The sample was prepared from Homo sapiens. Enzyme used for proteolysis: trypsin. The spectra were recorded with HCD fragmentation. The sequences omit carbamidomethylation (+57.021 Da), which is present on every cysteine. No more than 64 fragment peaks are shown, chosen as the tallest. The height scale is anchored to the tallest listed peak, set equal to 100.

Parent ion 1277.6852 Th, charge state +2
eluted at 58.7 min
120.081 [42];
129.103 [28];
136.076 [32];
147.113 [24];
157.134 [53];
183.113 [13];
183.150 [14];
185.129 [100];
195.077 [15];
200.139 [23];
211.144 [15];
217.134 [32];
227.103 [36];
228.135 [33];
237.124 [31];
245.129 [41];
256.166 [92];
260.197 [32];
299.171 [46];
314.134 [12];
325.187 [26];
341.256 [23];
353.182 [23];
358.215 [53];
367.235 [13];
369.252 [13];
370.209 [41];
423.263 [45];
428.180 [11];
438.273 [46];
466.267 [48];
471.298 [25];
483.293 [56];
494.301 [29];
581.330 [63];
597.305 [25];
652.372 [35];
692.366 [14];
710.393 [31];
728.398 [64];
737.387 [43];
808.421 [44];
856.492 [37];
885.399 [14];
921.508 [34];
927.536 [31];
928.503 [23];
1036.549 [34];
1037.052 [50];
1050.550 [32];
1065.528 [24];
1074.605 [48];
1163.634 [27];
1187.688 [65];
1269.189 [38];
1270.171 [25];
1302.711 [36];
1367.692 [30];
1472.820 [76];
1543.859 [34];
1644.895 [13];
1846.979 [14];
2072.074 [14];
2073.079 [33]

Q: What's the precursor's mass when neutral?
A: Result 2553.356 Da; calc: (m/z − 1.00728) × 2.

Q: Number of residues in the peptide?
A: The peptide has 24 residues.

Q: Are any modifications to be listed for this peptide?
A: None to report.

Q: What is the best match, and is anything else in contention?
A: LAALNPESNTAGLDIFAKFSAYIK
Probability correct: 0.99

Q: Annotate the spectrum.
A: 120.081 (immonium F), 129.103 (y(1)-H2O), 136.076 (immonium Y), 147.113 (y(1)), 157.134 (a(2)), 185.129 (b(2)), 200.139 (internal-AK), 227.103 (internal-PE), 228.135 (internal-LN), 256.166 (b(3)), 260.197 (y(2)), 299.171 (internal-ALN), 314.134 (internal-PES), 325.187 (internal-LNP), 341.256 (a(4)), 369.252 (b(4)), 370.209 (internal-AALN), 423.263 (y(3)), 428.180 (internal-NPES), 466.267 (b(5)-NH3), 483.293 (b(5)), 494.301 (y(4)), 581.330 (y(5)), 692.366 (b(7)-NH3), 710.393 (y(6)-H2O), 728.398 (y(6)), 856.492 (y(7)), 927.536 (y(8)), 1036.549 (y(19)^2), 1037.052 (y(19)^2 iso1), 1065.528 (b(11)-NH3), 1074.605 (y(9)), 1187.688 (y(10)), 1302.711 (y(11)), 1367.692 (b(14)), 1472.820 (y(13)), 1543.859 (y(14)), 1644.895 (y(15)), 2072.074 (y(19)), 2073.079 (y(19) iso1)

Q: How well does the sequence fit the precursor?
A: The calculated m/z comes out at 1277.6812, for an error of +3.1 ppm.

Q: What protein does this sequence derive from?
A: Chloride intracellular channel protein 1 (CLIC1, O00299), residues 96 to 119.